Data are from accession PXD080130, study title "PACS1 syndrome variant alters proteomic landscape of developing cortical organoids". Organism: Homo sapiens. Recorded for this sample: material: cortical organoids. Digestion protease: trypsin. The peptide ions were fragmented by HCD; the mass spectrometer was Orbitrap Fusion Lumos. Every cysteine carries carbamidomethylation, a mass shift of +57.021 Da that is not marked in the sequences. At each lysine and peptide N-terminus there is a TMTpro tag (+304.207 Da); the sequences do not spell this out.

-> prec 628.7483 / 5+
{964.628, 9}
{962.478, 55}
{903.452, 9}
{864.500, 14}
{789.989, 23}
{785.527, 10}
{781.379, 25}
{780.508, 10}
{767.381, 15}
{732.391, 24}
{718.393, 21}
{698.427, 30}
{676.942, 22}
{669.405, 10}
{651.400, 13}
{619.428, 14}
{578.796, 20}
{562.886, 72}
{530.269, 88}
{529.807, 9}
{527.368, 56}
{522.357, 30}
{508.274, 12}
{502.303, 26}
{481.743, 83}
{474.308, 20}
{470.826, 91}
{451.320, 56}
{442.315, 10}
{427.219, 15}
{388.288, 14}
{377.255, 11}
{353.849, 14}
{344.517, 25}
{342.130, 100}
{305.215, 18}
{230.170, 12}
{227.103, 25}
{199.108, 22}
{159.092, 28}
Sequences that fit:
#1 GPRT(+79.97)PS(+79.97)PPPPIPEDIALGKK, 99%
Mass error: -0.4 ppm
Intensity explained: 74%
Protein: Zinc finger CCCH domain-containing protein 13 (ZC3H13, Q5T200)
Position in protein: 260-279
Protein's organism: Homo sapiens
Order taken from the database: G1-I11, P12-E13
Explained peaks: 342.130 PED internal, 470.826 y3 2+, 530.269 b7-H3PO4 2+, 481.743 b6-H3PO4 2+, 562.886 y5 2+, 527.368 y4 2+, 451.320 y1, 962.478 b6-H3PO4, 698.427 b4-H3PO4, 502.303 PPPPI internal, 227.103 PE internal, 781.379 b11 2+, 732.391 b11-H3PO4 2+, 789.989 y9 2+, 199.108 PE-CO internal, 676.942 y7 2+, 578.796 b8-H3PO4 2+, 305.215 cleaved tag, 619.428 y6 2+, 442.315 y2 2+